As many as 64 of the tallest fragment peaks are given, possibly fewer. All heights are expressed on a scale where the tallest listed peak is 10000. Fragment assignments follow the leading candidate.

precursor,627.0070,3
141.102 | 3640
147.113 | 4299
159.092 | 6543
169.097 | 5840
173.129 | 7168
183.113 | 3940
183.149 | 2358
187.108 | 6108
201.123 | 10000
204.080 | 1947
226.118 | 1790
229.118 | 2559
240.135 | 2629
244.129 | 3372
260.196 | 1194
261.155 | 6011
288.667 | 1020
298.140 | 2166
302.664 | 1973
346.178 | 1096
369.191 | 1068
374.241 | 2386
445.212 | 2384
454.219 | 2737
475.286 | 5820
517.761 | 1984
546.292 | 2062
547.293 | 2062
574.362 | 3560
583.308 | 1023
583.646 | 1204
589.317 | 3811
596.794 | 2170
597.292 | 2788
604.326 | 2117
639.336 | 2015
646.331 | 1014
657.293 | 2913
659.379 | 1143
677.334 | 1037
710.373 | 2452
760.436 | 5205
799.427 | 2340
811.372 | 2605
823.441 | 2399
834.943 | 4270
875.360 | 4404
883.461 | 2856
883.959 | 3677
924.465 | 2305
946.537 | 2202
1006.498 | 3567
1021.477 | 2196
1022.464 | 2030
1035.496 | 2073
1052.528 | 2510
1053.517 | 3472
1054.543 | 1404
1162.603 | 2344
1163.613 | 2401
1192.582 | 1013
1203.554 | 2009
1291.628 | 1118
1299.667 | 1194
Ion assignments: 159.092 -> W immonium | 261.155 -> y2 | 475.286 -> y4 | 760.436 -> y6 | 147.113 -> y1 | 834.943 -> y15²⁺ | 883.959 -> y16²⁺ M+1 | 574.362 -> y5 | 244.129 -> y2-NH3 | 883.461 -> y16²⁺ | 1163.613 -> y10 M+1 | 374.241 -> y3 | 183.149 -> a2 | 1162.603 -> y10 | 799.427 -> y14²⁺ | 946.537 -> y8 | 1299.667 -> y11 | 677.334 -> y12-NH3²⁺
Putative IDs: {"IPALNAHSESVWVTLNK": "firm, 99%"}
Molecular formula: C85H135N23O25 | Theoretical neutral mass: 1877.9999 Da | Matched intensity: 34% | Organism: Bdellovibrio bacteriovorus | Order not shown by the fragments: L4-A6, S8-E9, S10-V11

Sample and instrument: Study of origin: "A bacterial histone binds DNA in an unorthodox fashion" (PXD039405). Sample conditions: organism: Bdellovibrio bacteriovorus; material: cells; extract: whole cell extract; method: Q Exactive, HCD, 120 min gradient. The proteins had been digested by trypsin. Ion dissociation was performed by HCD.